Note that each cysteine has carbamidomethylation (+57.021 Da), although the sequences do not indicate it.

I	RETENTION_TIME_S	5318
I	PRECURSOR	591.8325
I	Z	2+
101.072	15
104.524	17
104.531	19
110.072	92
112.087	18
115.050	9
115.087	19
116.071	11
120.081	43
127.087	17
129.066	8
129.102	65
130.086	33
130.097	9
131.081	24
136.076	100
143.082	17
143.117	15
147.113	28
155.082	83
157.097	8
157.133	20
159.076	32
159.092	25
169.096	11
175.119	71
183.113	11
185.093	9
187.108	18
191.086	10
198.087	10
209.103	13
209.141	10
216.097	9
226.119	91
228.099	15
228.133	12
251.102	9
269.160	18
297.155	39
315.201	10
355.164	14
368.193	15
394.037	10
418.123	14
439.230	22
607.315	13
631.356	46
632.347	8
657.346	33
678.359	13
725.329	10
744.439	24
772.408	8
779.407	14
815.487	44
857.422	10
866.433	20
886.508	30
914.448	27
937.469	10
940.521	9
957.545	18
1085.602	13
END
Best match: PGAAAAIGSAAVAR, probability 99%
Cleavages seen: 8 of 13; Observed mass: 1181.650 Da
Assigned peaks: 112.087 = R-NH3 immonium | 127.087 = a2 | 155.082 = b2 | 175.119 = y1 | 198.087 = internal-GSA-H2O | 216.097 = internal-GSA | 226.119 = b3 | 269.160 = a4 | 297.155 = b4 | 368.193 = b5 | 439.230 = b6 | 631.356 = y7 | 678.359 = b9-H2O | 744.439 = y8 | 815.487 = y9 | 886.508 = y10 | 940.521 = y11-NH3 | 957.545 = y11 | 1085.602 = y13

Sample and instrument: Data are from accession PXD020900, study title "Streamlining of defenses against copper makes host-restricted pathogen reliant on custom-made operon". Taxon: Bordetella bronchiseptica. French press lysis; ultracentrifugation into soluble and insoluble fractions; short SDS-PAGE stacking, one gel slice per sample, in-gel trypsin digestion; nanoLC C18 500 mm, 170 min gradient; Q Exactive HCD top-15 DDA. Recorded for this sample: material: cells; medium: Stainer-Scholte medium. Peptides were generated by digestion with trypsin. Acquisition instrument: Q Exactive.